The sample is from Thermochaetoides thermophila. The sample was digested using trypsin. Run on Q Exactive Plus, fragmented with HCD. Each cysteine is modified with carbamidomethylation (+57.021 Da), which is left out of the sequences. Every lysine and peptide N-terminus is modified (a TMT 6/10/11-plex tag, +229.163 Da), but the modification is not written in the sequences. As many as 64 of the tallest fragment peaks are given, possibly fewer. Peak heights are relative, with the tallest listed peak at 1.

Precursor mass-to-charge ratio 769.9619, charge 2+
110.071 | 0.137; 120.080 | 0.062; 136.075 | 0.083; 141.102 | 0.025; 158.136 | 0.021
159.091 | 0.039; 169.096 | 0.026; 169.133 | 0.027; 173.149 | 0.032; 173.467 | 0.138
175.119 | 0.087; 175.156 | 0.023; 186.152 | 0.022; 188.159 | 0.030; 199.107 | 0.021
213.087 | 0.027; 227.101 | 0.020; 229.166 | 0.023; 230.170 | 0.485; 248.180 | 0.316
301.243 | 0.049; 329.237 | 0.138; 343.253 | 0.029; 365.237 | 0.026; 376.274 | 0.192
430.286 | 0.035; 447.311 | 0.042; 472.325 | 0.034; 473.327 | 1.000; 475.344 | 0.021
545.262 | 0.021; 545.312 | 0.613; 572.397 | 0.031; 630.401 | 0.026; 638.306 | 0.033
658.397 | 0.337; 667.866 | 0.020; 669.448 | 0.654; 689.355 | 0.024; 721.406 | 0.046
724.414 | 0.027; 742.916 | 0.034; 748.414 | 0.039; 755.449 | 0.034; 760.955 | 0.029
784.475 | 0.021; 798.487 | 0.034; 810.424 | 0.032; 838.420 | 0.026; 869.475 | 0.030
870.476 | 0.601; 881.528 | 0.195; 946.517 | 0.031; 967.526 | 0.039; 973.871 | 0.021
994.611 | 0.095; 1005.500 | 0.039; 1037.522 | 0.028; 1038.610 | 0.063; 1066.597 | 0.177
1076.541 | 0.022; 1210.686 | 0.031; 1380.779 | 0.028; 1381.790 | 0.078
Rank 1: VTDLPDPVPK - 99%
Formula: C65[13C]8H121N13[15N]2O20
Explained intensity: 71%
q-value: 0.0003
Source protein: thioredoxin-disulfide reductase (NADPH) (CTHT_0059240, G0SD78)
Position in protein: 18-27
Residues the ladder does not order: none
Peak assignments: 213.087 is int(PD), 230.170 is tag ion, 301.243 is a1, 329.237 is b1, 376.274 is y1, 430.286 is b2, 473.327 is y2, 545.312 is b3, 572.397 is y3, 630.401 is a4, 658.397 is b4, 669.448 is y4, 755.449 is b5, 760.955 is parent-H2O(2+), 784.475 is y5, 870.476 is b6, 881.528 is y6, 967.526 is b7, 994.611 is y7, 1066.597 is b8, 1210.686 is y9